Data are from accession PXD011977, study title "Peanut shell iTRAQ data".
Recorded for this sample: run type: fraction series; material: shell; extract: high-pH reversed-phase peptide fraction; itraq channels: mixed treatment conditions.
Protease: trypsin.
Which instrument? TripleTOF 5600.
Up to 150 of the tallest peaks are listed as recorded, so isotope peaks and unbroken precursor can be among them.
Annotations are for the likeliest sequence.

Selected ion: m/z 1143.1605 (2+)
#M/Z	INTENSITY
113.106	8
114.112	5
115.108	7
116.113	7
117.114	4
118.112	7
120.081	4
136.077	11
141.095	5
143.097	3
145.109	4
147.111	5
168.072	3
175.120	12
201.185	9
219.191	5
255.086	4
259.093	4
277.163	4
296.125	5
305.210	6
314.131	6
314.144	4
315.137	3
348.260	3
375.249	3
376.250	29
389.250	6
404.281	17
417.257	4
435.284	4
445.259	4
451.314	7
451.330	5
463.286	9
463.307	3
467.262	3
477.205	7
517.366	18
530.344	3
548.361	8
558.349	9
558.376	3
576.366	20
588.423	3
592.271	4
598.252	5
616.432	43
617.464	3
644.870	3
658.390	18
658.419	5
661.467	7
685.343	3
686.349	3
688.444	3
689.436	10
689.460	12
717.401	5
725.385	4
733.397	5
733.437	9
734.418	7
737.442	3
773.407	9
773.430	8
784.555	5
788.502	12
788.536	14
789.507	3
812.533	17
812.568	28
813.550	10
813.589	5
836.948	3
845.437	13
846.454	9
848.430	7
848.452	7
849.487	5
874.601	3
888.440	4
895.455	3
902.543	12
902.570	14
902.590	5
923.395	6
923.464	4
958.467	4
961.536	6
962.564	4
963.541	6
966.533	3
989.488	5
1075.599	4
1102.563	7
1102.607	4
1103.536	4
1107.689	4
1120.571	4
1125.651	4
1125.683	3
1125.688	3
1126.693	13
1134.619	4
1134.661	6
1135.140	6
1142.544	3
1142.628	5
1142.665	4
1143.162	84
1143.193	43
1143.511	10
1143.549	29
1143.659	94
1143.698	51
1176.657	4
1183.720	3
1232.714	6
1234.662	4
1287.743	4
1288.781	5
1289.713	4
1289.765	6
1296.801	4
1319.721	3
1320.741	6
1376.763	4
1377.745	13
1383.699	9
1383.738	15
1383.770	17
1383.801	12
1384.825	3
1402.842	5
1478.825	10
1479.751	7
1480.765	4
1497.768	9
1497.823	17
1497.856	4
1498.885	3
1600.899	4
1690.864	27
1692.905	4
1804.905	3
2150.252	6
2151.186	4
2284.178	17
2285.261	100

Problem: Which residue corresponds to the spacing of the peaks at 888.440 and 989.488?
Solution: The residue matching the gap of 101.048 is threonine (T), residue mass 101.048.

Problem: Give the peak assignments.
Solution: {"113.106": "tag reporter", "114.112": "tag reporter", "115.108": "tag reporter", "116.113": "tag reporter", "117.114": "tag reporter", "118.112": "tag reporter", "175.120": "y1", "305.210": "whole tag", "348.260": "a1", "376.250": "b1", "435.284": "a2", "463.286": "b2", "548.361": "a3", "558.349": "b3-18", "576.366": "b3", "658.390": "y5", "689.460": "b4", "773.407": "y6", "846.454": "y15-18(2+)", "888.440": "y7", "902.570": "b6", "989.488": "y8", "1102.563": "y9", "1134.661": "prec-17(2+)", "1183.720": "b9", "1296.801": "b10", "1383.738": "y12", "1479.751": "y13-18", "1480.765": "y13-18 iso1", "1497.768": "y13", "1692.905": "y15-17"}

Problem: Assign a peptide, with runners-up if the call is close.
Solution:
* [iTRAQ8plex]-ASLLVNPLALTDDQILER - 0.99

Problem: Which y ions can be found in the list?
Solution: y1, y5, y6, y7, y8, y9, y12 and y13.

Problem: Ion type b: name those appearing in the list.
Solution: b1, b2, b3, b4, b6, b9 and b10.